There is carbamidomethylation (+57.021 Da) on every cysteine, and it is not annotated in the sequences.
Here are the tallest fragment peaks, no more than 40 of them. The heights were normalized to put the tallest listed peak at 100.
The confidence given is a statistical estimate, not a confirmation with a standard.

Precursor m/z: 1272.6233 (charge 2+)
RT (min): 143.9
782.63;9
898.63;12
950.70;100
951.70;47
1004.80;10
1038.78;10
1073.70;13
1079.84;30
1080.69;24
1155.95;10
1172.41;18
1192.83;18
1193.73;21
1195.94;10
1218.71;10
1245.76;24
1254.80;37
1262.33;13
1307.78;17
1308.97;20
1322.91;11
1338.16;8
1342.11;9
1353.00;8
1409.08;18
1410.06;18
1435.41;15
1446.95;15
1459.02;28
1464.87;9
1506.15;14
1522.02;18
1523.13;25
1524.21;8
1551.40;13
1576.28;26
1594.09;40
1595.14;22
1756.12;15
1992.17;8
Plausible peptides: {"TVSGN(+0.98)TVEYALTDLEPATEYTLR": 0.30, "TVSGNTVEYALTDLEPATEYTLR picked at isotope +1": 0.10, "another sequence or form": 0.60}
Fragment assignments for the first candidate: 782.63 (y6), 950.70 (y8), 951.70 (y8 isotope), 1079.84 (y9), 1080.69 (y9 isotope), 1192.83 (y10), 1307.78 (y11), 1353.00 (b13), 1409.08 (y12), 1410.06 (y12 isotope), 1522.02 (y13), 1756.12 (y15)

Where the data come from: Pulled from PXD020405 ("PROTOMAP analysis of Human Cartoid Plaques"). The analysed material came from Homo sapiens. Sample conditions: material: carotid atherosclerotic plaque tissue; clinical group: carotid atherosclerosis; method: SDS-PAGE in-gel tryptic digest, label-free LC-MS/MS; fraction: gel band 1. Protease for the digest: trypsin. How were the ions fragmented? By CID. Low-resolution MS/MS; allow 0.5 m/z on fragment masses.